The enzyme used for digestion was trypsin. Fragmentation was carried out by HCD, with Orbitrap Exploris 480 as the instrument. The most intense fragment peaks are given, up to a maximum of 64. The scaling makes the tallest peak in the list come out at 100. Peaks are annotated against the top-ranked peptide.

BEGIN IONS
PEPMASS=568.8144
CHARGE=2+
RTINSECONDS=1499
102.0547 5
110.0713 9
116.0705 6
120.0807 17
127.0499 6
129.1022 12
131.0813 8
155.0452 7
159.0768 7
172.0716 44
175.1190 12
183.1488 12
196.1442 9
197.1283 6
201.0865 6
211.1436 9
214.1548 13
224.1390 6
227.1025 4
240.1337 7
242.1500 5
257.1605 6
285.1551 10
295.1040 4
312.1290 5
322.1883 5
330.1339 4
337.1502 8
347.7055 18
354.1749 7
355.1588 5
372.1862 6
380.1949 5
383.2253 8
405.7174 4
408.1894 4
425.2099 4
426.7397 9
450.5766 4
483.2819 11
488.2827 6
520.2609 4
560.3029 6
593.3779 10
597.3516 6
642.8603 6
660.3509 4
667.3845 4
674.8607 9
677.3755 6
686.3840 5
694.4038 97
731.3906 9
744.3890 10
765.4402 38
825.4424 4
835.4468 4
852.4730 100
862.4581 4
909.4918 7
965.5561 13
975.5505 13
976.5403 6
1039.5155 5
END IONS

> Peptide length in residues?
Residues: 10.

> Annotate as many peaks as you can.
| m/z | ion |
|---|---|
| 120.0807 | imm F |
| 131.0813 | internal-SA-CO |
| 155.0452 | b_2-NH3 |
| 159.0768 | internal-SA |
| 172.0716 | b_2 |
| 175.1190 | y_1 |
| 257.1605 | a_3 |
| 285.1551 | b_3 |
| 322.1883 | y_2 |
| 347.7055 | y_5 2+ |
| 354.1749 | b_4-H2O |
| 355.1588 | b_4-NH3 |
| 372.1862 | b_4 |
| 383.2253 | y_6 2+ |
| 425.2099 | b_5-H2O |
| 426.7397 | y_7 2+ |
| 483.2819 | y_8 2+ |
| 560.3029 | precursor-NH3 2+ |
| 597.3516 | y_4 |
| 677.3755 | y_5-NH3 |
| 694.4038 | y_5 |
| 765.4402 | y_6 |
| 835.4468 | y_7-NH3 |
| 852.4730 | y_7 |
| 965.5561 | y_8 |

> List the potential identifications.
GNISAPFKFR [99%]